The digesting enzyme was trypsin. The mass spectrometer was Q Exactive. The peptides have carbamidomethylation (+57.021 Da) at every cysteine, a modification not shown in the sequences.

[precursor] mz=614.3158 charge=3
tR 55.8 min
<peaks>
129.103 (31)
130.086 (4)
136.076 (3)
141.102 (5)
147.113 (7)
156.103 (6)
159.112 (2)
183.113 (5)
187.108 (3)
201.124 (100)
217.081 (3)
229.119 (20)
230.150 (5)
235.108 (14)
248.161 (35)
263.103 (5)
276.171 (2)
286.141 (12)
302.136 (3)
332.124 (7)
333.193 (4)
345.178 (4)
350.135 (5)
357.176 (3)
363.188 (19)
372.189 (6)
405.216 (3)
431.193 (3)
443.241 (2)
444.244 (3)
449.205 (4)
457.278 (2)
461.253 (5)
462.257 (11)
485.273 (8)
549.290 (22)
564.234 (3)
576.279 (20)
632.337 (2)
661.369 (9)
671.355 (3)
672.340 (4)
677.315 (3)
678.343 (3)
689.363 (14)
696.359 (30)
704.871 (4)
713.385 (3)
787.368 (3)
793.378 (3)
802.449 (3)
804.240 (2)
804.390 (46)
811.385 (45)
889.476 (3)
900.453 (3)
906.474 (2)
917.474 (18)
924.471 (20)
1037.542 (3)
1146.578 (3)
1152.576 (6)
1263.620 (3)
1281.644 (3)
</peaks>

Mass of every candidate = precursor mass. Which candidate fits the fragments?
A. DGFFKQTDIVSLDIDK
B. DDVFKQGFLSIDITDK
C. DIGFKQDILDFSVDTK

DIGFKQDILDFSVDTK (C). b and y ions matched to peaks: 2 for A, 2 for B and 15 for C.

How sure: 99%
Ion assignments: a2 = 201.124, b7 = 804.390, y7 = 811.385, y2 = 248.161, y1-H2O = 129.103, y6 = 696.359, y5 = 549.290, y8 = 924.471, b2 = 229.119, y3 = 363.188, b8 = 917.474, FS internal = 235.108, b6 = 689.363, b3 = 286.141, y4 = 462.257, a6 = 661.369, KQDI internal = 485.273, DFS-H2O internal = 332.124, y1 = 147.113, y10 = 1152.576, KQD internal = 372.189, y2-H2O = 230.150, DF internal = 263.103, DFS internal = 350.135, GFKQ internal = 461.253, GFK internal = 333.193, y3-H2O = 345.178, y12^2 = 704.871, DFSV internal = 449.205, y1-NH3 = 130.086, b6-NH3 = 672.340, b8-NH3 = 900.453, b6-H2O = 671.355, a8 = 889.476, QDI internal = 357.176, y7-H2O = 793.378, DT internal = 217.081, SV internal = 187.108, b7-NH3 = 787.368, y6-H2O = 678.343, y4-H2O = 444.244, SVD internal = 302.136, y11-NH3 = 1263.620, SV-CO internal = 159.112, FK internal = 276.171